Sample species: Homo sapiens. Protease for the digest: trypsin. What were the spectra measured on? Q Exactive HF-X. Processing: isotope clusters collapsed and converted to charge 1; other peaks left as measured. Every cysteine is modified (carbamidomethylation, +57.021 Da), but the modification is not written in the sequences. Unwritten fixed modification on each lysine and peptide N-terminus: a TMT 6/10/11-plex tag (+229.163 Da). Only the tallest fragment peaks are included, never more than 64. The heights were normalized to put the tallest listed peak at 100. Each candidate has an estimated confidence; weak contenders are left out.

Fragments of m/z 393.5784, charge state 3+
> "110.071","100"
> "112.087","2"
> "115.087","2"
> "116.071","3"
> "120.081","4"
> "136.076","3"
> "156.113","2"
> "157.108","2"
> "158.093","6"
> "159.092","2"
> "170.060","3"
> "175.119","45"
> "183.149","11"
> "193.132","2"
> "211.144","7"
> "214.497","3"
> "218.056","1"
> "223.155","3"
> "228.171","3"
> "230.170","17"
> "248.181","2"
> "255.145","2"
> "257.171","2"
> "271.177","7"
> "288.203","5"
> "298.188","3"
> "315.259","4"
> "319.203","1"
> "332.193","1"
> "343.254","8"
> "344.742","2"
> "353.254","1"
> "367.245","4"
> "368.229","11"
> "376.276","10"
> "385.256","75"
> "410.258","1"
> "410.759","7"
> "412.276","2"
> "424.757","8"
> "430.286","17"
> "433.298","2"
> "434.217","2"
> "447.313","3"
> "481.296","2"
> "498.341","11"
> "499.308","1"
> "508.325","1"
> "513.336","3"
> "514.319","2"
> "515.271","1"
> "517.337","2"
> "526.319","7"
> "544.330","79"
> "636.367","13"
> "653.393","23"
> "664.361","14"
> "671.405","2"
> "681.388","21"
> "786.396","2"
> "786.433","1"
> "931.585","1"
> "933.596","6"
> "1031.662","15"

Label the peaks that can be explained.
175.12 [y1 +R], 288.20 [y2 +L], 385.26 [y3 +P], 193.13 [y3++], 498.34 [y4 +I], 343.25 [b1 +L], 430.29 [b2 +S], 544.33 [b3 +N], 681.39 [b4 +H], 157.11 [y1-H2O], 158.09 [y1-NH3], 271.18 [y2-NH3], 367.25 [y3-H2O], 368.23 [y3-NH3], 412.28 [b2-H2O], 526.32 [b3-H2O], 664.36 [b4-NH3], 332.19 [b4-H2O++], 315.26 [a1], 653.39 [a4], 183.15 [int. IP-CO], 211.14 [int. IP], 110.07 [H immonium], 112.09 [R-NH3 immonium], 230.17 [cleaved tag]

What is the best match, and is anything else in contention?
LSNHIPLR, probability 99%

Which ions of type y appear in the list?
y1, y2, y3 and y4.

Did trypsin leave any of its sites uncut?
No, none.

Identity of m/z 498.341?
Peak m/z 498.341 -> y4: the last 4 residues (IPLR), charge 1+.

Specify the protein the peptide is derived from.
UDP-glucose:glycoprotein glucosyltransferase 1 (UGGT1, Q9NYU2), residues 521 to 528.